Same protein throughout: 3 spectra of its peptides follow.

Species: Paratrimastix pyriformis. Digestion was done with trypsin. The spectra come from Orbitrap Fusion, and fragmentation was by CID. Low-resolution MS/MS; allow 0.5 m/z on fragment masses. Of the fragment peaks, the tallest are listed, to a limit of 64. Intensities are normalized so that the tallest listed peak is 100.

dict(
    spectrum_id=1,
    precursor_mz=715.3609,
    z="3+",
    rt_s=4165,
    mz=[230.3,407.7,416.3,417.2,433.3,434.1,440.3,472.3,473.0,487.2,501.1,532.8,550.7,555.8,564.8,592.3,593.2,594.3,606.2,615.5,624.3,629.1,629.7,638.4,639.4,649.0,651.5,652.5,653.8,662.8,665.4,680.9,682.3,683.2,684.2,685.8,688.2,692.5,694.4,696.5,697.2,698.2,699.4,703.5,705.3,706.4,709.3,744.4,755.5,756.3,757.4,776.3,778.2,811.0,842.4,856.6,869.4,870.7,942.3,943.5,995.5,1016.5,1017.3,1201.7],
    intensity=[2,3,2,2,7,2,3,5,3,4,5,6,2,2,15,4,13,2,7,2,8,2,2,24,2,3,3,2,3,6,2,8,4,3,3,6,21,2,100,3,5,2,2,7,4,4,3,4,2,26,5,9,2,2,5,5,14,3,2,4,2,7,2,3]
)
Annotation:
433.3: y2 +GK[+229.1629]
593.2: y3 +C[+57.0215]
756.3: y4 +Y
869.4: y5 +I
1016.5: y6 +F
1201.7: y8 +GQ
705.3: b5
842.4: b6 +H
943.5: b7 +T
472.3: b7²⁺
564.8: b9²⁺ +GQ
638.4: b10²⁺ +F
694.4: b11²⁺ +I
776.3: b12²⁺ +Y
434.1: y2 13C
594.3: y3 13C
757.4: y4 13C
1017.3: y6 13C
Rank 1: [+229.1629]-AAEGM[+15.9949]HTGQFIYC[+57.0215]GK[+229.1629] (firm, 99%)

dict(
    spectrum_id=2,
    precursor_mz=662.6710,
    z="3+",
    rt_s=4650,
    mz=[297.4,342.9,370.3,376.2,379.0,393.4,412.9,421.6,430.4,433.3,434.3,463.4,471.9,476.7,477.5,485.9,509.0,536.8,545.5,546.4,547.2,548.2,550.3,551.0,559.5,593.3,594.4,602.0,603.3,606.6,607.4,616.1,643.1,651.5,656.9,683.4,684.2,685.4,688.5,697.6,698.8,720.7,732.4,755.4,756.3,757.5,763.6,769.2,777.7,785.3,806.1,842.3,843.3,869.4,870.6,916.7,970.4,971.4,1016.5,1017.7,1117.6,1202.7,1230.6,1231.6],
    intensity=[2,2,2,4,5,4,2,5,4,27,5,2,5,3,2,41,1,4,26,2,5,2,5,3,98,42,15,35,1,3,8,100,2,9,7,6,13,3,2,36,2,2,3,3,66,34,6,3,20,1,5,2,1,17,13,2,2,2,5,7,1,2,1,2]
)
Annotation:
376.2: y1 +K[+229.1629]
433.3: y2 +G
593.3: y3 +C[+57.0215]
756.3: y4 +Y
869.4: y5 +I
1016.5: y6 +F
651.5: y9²⁺ +TGQ
547.2: b3 +[+229.1629]-EGM
684.2: b4 +H
421.6: b6²⁺ +TG
970.4: b7 +Q
485.9: b7²⁺
559.5: b8²⁺ +F
616.1: b9²⁺ +I
697.6: b10²⁺ +Y
777.7: b11²⁺ +C[+57.0215]
476.7: b7-H2O²⁺
550.3: b8-H2O²⁺
688.5: b10-H2O²⁺
434.3: y2 13C
548.2: b3 13C
594.4: y3 13C
685.4: b4 13C
971.4: b7 13C
Rank 1: [+229.1629]-EGMHTGQFIYC[+57.0215]GK[+229.1629] (firm, 99%)

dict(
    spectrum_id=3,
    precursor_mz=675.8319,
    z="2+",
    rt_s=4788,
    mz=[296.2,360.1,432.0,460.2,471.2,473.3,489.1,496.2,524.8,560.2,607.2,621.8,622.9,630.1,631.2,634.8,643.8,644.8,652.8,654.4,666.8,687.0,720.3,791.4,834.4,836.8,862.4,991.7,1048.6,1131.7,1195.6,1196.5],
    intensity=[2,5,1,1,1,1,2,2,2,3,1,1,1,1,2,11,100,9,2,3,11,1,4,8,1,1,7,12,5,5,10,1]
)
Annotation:
360.1: y3 +GM[+15.9949]H
489.1: y4 +E
560.2: y5 +A
631.2: y6 +A
720.3: b4
791.4: b5 +A
862.4: b6 +A
1048.6: b8 +EG
1195.6: b9 +M[+15.9949]
666.8: precursor-H2O²⁺
1196.5: b9 13C
Rank 1: [+229.1629]-ETFLAAEGM[+15.9949]H (firm, 99%)

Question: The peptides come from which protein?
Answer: 60S ribosomal protein L8-3 (PAPYR_2809, A0ABQ8UP62).

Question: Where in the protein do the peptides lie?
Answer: ETFLAAEGMH (567-576), AAEGMHTGQFIYCGK (571-585), EGMHTGQFIYCGK (573-585).

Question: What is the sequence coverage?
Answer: 19 of 748 residues (3%).